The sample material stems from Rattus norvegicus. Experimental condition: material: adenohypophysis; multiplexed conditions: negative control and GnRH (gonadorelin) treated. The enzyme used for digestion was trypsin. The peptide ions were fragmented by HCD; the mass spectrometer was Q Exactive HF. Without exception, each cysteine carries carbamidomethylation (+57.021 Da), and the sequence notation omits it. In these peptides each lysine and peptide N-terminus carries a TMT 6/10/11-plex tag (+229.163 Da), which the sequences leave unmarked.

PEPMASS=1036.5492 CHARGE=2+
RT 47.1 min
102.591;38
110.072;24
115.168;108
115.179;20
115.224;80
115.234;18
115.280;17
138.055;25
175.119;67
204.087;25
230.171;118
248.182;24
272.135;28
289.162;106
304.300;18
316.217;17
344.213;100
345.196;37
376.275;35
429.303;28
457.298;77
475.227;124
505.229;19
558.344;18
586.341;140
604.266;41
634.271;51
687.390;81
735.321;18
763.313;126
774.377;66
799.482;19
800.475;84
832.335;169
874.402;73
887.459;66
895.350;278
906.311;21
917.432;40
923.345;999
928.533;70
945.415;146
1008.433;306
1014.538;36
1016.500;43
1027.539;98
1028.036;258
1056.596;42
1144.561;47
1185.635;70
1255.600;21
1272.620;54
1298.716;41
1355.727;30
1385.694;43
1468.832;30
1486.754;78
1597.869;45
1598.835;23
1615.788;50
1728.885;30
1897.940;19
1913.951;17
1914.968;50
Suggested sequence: NLETLQQELGIEGENR
Probability correct: 99%
Calculated mass: 2071.0749 Da; Explained intensity: 43%; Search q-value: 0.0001; Protein match: AFG3 like matrix AAA peptidase subunit 2 (Afg3l2, F1LN92); Position in protein: 224-239
Annotation:
m/z 1028.036: precursor-NH3++
m/z 586.341: b3+
m/z 475.227: y4+
m/z 230.171: whole tag
m/z 289.162: y2+
m/z 344.213: b1+
m/z 1027.539: precursor-H2O++
m/z 800.475: b5+
m/z 687.390: b4+
m/z 1486.754: y13+
m/z 457.298: b2+
m/z 1185.635: b8+
m/z 928.533: b6+
m/z 175.119: y1+
m/z 887.459: y8+
m/z 774.377: y7+
m/z 1272.620: y11+
m/z 1615.788: y14+
m/z 1144.561: y10+
m/z 1597.869: b12+
m/z 1016.500: y9+
m/z 1385.694: y12+
m/z 1056.596: b7+
m/z 1298.716: b9+
m/z 604.266: y5+
m/z 1728.885: y15+
m/z 1468.832: b11+
m/z 1355.727: b10+
m/z 272.135: y2-NH3+
m/z 429.303: a2+
m/z 1255.600: y11-NH3+
m/z 558.344: a3+
m/z 316.217: a1+